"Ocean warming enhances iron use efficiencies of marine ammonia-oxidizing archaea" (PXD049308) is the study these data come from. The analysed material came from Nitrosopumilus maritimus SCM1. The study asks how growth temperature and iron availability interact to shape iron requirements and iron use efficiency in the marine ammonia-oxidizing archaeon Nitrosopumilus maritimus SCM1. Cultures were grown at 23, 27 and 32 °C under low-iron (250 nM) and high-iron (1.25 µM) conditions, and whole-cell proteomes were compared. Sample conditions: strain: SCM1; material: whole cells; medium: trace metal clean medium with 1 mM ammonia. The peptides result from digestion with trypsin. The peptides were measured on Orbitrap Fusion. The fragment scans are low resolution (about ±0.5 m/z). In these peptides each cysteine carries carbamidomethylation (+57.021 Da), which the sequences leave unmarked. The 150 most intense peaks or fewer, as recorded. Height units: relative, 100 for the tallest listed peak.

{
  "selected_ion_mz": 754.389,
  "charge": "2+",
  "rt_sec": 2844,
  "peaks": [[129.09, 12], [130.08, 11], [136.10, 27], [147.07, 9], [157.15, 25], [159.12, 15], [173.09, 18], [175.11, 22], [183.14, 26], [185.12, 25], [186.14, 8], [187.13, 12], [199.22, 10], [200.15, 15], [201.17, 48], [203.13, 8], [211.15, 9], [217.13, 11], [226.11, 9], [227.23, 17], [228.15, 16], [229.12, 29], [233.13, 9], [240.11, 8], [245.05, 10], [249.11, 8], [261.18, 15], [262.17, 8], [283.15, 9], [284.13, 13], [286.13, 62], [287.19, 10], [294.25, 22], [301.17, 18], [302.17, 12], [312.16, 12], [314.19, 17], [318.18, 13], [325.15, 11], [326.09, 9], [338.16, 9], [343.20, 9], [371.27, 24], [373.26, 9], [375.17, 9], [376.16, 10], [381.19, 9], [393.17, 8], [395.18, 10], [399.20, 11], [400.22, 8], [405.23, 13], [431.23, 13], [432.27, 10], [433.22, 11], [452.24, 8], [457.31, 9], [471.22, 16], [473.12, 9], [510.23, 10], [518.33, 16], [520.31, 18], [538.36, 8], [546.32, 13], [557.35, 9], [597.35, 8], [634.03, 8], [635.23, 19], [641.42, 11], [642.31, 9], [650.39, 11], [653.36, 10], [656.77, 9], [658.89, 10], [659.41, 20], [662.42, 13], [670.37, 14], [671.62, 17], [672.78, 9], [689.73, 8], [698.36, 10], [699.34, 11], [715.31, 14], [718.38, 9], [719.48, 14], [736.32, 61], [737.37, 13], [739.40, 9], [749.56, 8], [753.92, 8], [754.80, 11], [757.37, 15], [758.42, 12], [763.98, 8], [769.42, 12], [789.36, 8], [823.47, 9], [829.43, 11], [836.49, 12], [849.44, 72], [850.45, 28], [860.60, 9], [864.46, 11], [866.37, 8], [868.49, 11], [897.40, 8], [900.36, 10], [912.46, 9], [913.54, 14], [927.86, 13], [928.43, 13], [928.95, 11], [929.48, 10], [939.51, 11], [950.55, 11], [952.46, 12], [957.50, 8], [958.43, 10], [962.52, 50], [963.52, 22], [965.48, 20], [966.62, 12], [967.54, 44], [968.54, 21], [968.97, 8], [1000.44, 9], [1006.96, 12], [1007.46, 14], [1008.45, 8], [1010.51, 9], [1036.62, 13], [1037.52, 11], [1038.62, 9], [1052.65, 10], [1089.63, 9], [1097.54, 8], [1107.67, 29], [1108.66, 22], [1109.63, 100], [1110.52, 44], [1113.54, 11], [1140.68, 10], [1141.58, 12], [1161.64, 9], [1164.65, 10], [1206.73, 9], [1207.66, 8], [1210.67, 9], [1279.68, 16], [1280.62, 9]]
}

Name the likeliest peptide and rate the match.
DIGLFLLTDDTER - 0.85 or DLGIFLLTDDTER - 0.10
These differ only by I and L, which have the same mass.

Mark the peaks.
157.15 is y1-H2O, 175.11 is y1, 201.17 is a2, 211.15 is b2-H2O, 229.12 is b2, 286.13 is b3, 371.27 is a4, 381.19 is b4-H2O, 399.20 is b4, 405.23 is y3, 518.33 is a5, 520.31 is y4, 546.32 is b5, 635.23 is y5, 641.42 is b6-H2O, 659.41 is b6, 736.32 is y6, 737.37 is y6 isotope, 849.44 is y7, 850.45 is y7 isotope, 962.52 is y8, 963.52 is y8 isotope, 1109.63 is y9, 1110.52 is y9 isotope, 1279.68 is y11, 1280.62 is y11 isotope

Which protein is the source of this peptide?
Signal transduction protein with CBS domains (Nmar_1271, A9A1I8), residues 51 to 63 (not unique: other genes encoding it, 1).

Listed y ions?
y1, y3, y4, y5, y6, y7, y8, y9 and y11.

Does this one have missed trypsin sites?
No.

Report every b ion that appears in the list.
b2, b3, b4, b5 and b6.